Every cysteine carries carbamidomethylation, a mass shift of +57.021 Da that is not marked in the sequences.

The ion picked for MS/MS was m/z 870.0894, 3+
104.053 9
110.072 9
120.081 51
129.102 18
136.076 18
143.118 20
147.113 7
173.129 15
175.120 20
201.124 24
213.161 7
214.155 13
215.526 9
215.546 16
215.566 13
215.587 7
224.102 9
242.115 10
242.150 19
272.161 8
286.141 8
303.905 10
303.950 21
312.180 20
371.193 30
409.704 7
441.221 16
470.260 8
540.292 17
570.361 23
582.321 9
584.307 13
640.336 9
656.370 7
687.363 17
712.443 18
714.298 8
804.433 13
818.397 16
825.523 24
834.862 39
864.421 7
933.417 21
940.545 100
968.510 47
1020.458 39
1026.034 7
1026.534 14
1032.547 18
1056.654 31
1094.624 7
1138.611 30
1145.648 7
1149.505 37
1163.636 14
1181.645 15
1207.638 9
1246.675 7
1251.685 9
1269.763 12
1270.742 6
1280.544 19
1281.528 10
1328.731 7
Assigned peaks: 175.120 y1 | 312.180 y2 | 441.221 y3 | 540.292 y4 | 687.363 y5 | 818.397 y6 | 409.704 y6^2 | 933.417 y7 | 1020.458 y8 | 1149.505 y9 | 1280.544 y10 | 714.298 y11^2 | 834.862 y14^2 | 712.443 b6 | 825.523 b7 | 940.545 b8 | 1094.624 b10 | 1181.645 b11 | 1328.731 b12 | 582.321 b5-NH3 | 1163.636 b11-H2O | 864.421 precursor-NH3^3 | 173.129 IS-CO internal | 201.124 IS internal | 224.102 PGS-H2O internal | 242.115 PGS internal | 104.053 Imm-M | 110.072 Imm-H | 120.081 Imm-F
Putative peptide: ERISLLLDPGSFMESDMFVEHR, 0.99
Monoisotopic mass: 2607.2461 Da
Error: +0.1 ppm
Organism: Mus musculus
Measured neutral mass: 2607.246 Da
Order not shown by the fragments: E1-L6, P9-G10

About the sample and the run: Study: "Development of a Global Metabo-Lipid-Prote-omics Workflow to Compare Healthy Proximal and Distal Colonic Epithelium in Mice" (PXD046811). The sample was taken from Mus musculus. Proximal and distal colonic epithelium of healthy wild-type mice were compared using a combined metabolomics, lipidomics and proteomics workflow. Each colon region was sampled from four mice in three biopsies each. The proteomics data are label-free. Recorded for this sample: genotype: wild type; health: healthy. The proteins underwent trypsin digestion. How were the spectra acquired? On Q Exactive HF-X, using HCD.